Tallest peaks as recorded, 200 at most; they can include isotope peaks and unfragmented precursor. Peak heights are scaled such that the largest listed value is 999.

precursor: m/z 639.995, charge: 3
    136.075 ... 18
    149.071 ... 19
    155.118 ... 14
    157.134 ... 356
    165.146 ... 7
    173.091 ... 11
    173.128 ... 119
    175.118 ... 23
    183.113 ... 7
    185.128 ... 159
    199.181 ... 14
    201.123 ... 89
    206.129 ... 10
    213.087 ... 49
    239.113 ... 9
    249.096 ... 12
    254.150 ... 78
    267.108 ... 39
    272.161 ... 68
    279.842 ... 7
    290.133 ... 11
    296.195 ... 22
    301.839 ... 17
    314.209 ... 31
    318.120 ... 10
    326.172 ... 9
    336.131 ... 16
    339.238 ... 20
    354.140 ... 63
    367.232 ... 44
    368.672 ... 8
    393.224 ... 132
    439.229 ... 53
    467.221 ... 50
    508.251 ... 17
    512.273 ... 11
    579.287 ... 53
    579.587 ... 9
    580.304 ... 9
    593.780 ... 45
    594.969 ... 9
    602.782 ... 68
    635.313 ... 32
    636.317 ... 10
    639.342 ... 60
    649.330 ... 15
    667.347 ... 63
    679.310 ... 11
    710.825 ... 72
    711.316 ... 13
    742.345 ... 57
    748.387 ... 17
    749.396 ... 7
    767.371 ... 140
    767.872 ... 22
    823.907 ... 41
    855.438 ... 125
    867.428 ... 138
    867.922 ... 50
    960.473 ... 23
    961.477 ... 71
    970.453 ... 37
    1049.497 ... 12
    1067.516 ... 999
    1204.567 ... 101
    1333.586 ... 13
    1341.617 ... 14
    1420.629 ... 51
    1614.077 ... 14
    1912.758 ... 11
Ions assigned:
immonium Y: 136.075
a2: 157.134
LS-CO internal: 173.128
y1: 175.118
LS-H2O internal: 183.113
b2: 185.128
LS internal: 201.123
PD internal: 213.087
EH-CO internal: 239.113
EH-H2O internal: 249.096
b3-H2O: 254.150
EH internal: 267.108
b3: 272.161
LSI-H2O internal: 296.195
LSI internal: 314.209
PDL internal: 326.172
SEH-H2O internal: 336.131
SEH internal: 354.140
b4-H2O: 367.232
y3: 393.224
LSEH internal: 467.221
y4: 508.251
y5: 579.287
y10-H2O(2+): 593.780
y10(2+): 602.782
y12(2+): 710.825
y6: 742.345
y13(2+): 767.371
y13(2+) 13C: 767.872
y14(2+): 823.907
y7: 855.438
y15(2+): 867.428
y15(2+) 13C: 867.922
y8: 970.453
y9-H2O: 1049.497
y9: 1067.516
y10: 1204.567
y12: 1420.629
Assignment: ALSILSEHPDLYADFAR
Confidence in the match: 99%
PTMs: none
Molecular formula: C87H132N22O27
Theoretical neutral mass: 1916.9632 Da
Protein match: Beta-catenin-like protein 1 N-terminal domain-containing protein (SMACR_08676, A0A8S8ZMN8)
Position in protein: 164-180

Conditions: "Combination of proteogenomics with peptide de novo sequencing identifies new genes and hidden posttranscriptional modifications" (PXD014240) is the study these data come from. Taxonomy: Sordaria macrospora. The sample: strain: R19027 (wild type); genotype: wild type; genome: PRJNA391581; material: mycelium; time: 7 days; medium: BMM liquid medium; method: trypsin digestion, pH 8. The digesting enzyme was trypsin.